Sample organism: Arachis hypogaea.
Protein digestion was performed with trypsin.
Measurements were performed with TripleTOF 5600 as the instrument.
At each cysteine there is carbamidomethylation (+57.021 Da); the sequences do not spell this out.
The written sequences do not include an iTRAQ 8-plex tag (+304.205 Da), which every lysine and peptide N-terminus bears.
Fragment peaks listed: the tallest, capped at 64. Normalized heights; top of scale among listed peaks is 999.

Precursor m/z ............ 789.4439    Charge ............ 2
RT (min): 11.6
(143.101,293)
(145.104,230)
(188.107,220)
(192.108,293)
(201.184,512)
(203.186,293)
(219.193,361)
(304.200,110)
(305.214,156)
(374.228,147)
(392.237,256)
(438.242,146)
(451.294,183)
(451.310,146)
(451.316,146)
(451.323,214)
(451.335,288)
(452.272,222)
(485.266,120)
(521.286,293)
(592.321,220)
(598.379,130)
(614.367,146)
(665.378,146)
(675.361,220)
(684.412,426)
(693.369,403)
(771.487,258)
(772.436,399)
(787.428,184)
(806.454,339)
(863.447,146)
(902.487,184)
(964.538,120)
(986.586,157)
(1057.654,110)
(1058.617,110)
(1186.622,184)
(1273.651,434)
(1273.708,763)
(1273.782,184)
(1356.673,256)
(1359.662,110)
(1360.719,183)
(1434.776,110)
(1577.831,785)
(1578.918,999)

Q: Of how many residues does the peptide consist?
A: Peptide length = 9 residues.

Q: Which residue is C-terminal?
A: Lysine, written K.

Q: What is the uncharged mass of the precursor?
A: Evaluating 2 × (m/z − 1.00728) gives 1576.873 Da.

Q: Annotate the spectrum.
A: intact tag (305.214); b1 (392.237); y1 (451.316); b2 (521.286); b3 (592.321); a4 (665.378); b4-H2O (675.361); b4 (693.369); y4 (772.436); b5 (806.454); b7 (964.538); y6 (986.586)

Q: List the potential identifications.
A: SEATLGTYK - 99%

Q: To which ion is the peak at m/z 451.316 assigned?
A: m/z 451.316 is y1: the last residue (K), charge 1+.

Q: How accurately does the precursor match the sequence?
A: That is an error of -12.0 ppm, since the calculated m/z is 789.4534.